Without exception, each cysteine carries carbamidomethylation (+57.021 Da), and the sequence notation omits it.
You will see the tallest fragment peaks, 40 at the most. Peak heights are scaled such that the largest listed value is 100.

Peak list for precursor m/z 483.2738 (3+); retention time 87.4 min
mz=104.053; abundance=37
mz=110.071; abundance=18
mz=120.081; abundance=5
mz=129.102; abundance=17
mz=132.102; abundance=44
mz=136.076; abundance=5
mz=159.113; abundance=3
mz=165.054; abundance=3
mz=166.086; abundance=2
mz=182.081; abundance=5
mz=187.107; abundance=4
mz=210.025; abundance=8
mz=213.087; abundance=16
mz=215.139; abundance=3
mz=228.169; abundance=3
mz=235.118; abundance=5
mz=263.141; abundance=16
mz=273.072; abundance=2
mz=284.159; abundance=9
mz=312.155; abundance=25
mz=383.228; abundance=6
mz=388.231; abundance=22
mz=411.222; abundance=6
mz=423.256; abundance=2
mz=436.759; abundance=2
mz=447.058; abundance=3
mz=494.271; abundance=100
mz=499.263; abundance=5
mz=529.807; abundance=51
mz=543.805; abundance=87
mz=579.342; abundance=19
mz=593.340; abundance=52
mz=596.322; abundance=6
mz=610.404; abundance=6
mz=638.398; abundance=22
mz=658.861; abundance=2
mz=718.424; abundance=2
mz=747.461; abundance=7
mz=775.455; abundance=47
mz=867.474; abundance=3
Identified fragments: 132.102 y_1 +L; 263.141 y_2 +M; 638.398 b_6; 775.455 b_7 +H; 388.231 b_7++; 436.759 b_8++ +P; 494.271 b_9++ +D; 543.805 b_10++ +V; 593.340 b_11++ +V; 658.861 b_12++ +M; 610.404 a_6; 747.461 a_7; 213.087 int. PD; 235.118 int. HP; 312.155 int. PDV; 411.222 int. PDVV; 104.053 imm(M); 110.071 imm(H)
Candidate: RLASPIHPDVVML
Confidence in the match: 0.99
PTMs: none
Formula: C65H110N18O17S
Calculated mass: 1446.8017 Da
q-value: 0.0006
Source protein: Excitatory amino acid transporter 2 (SLC1A2, P43004)
Position in protein: 65-77
Taxon: Homo sapiens
Order not fixed by the main ion series: R1-I6

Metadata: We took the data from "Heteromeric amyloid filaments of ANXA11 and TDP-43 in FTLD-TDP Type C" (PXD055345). The material is from Homo sapiens. The sample: material: prefrontal cortex, sarkosyl-insoluble filament extract; clinical group: FTLD-TDP type C; extract: sarkosyl-insoluble, chymotrypsin digest; fraction: 1. The proteins were cleaved with chymotrypsin. Fragment spectra were generated by HCD and measured on Q Exactive Plus.